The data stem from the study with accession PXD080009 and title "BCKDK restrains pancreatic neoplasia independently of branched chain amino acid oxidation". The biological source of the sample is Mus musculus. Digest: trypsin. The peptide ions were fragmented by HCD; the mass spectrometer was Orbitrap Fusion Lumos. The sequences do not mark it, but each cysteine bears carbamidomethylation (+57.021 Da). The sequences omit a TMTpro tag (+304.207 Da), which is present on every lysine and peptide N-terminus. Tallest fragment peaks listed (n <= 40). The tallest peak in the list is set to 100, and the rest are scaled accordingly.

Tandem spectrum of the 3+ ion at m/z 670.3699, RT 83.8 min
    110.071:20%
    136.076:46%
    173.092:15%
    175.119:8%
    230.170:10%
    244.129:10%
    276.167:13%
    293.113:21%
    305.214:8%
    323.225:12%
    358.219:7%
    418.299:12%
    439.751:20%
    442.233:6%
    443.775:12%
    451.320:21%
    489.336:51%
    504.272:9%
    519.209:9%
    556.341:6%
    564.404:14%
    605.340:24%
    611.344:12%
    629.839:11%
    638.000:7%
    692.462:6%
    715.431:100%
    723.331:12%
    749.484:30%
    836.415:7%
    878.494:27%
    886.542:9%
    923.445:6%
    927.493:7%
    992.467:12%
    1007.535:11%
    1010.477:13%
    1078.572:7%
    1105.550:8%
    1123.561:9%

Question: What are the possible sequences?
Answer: CEELSSLHGQLK (secure)

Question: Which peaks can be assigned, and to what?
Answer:
- y1, 451.32
- y2, 564.40
- y3, 692.46
- y4, 749.48
- y5, 886.54
- y5^2+, 443.78
- b3, 723.33
- b4, 836.42
- b5, 923.45
- b6, 1010.48
- b7, 1123.56
- b6-H2O, 992.47
- b7-H2O, 1105.55
- imm(H), 110.07
- whole tag, 305.21

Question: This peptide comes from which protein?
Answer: Ribosome-binding protein 1 (Rrbp1, Q99PL5), residues 1136 to 1147 (not unique: other genes encoding it, 1).